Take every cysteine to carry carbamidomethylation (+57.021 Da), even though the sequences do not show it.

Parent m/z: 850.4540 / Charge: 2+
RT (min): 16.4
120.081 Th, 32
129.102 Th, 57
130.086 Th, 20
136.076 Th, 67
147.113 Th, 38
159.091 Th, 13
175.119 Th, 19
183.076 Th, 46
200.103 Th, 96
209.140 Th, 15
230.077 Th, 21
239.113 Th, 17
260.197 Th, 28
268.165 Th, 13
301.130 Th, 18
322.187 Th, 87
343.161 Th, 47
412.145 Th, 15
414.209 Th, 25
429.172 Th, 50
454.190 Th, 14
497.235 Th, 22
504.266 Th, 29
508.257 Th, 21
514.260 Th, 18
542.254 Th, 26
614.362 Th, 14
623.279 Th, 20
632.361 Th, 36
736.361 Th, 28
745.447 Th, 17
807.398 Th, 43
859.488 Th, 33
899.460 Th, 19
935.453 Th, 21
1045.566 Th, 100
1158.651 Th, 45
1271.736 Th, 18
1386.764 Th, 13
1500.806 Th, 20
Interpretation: AQNDLIWNIKDELK
How sure: confident
Modifications: none
Monoisotopic mass: 1698.8941 Da
Precursor error: -0.4 ppm
Matched intensity: 63%
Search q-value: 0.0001
Organism: Homo sapiens
Residues the ladder does not order: A1-Q2, D11-E12
Assigned peaks:
120.081 Th, 32 [unknown]
129.102 Th, 57 [y1-H2O+]
130.086 Th, 20 [y1-NH3+]
136.076 Th, 67 [unknown]
147.113 Th, 38 [y1+]
159.091 Th, 13 [W immonium]
175.119 Th, 19 [unknown]
183.076 Th, 46 [b2-NH3+]
200.103 Th, 96 [b2+]
209.140 Th, 15 [unknown]
230.077 Th, 21 [internal ND]
239.113 Th, 17 [unknown]
260.197 Th, 28 [y2+]
268.165 Th, 13 [unknown]
301.130 Th, 18 [internal WN]
322.187 Th, 87 [unknown]
343.161 Th, 47 [internal NDL]
412.145 Th, 15 [b4-NH3+]
414.209 Th, 25 [unknown]
429.172 Th, 50 [b4+]
454.190 Th, 14 [unknown]
497.235 Th, 22 [unknown]
504.266 Th, 29 [y4+]
508.257 Th, 21 [unknown]
514.260 Th, 18 [a5+]
542.254 Th, 26 [b5+]
614.362 Th, 14 [unknown]
623.279 Th, 20 [unknown]
632.361 Th, 36 [y5+]
736.361 Th, 28 [unknown]
745.447 Th, 17 [y6+]
807.398 Th, 43 [unknown]
859.488 Th, 33 [y7+]
899.460 Th, 19 [unknown]
935.453 Th, 21 [unknown]
1045.566 Th, 100 [y8+]
1158.651 Th, 45 [y9+]
1271.736 Th, 18 [y10+]
1386.764 Th, 13 [y11+]
1500.806 Th, 20 [y12+]
Probably mixed in: KPALGFYDTSEENYQALDADFR, charge 3, m/z 850.73; its peaks: y1+ 175.119, y2+ 322.187, b6+ 614.362, y5+ 623.279, y6+ 736.361, y7+ 807.398, y8+ 935.453

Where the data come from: Sample species: Homo sapiens. WRNIP1 was immunoprecipitated from human clear cell renal cell carcinoma 786-O cells, treated with the proteasome inhibitor MG132, to identify its binding partners by mass spectrometry. Sample details: strain: 786-O; material: cell lysate immunoprecipitate; health: clear cell renal cell carcinoma; treatment: MG132; time: 6 h; extract: anti-WRNIP1 immunoprecipitation. Digestion: trypsin. Acquisition details: instrument Q Exactive HF, fragmentation HCD.